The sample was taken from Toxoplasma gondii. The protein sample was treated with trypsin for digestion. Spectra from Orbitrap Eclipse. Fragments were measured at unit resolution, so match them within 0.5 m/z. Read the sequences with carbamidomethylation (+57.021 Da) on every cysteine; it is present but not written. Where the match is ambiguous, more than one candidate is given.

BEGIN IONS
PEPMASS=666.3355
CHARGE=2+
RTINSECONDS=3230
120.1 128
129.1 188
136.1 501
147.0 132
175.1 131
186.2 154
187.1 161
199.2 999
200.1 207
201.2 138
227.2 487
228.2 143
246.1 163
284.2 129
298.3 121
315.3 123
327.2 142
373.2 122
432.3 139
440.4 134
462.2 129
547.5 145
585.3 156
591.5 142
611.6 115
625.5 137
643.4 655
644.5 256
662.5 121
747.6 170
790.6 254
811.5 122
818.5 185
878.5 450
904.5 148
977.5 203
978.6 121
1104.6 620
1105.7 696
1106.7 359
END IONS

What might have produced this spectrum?
LLGAVCEDIDAR (99%)

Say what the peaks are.
175.1,y1
199.2,a2
227.2,b2
246.1,y2
284.2,b3
878.5,y7
977.5,y8
978.6,y8+i
1105.7,y10
1106.7,y10+i

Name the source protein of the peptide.
PCI domain-containing protein (TGME49_207770, A0A125YQR0), residues 140 to 151.

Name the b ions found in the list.
b2 and b3.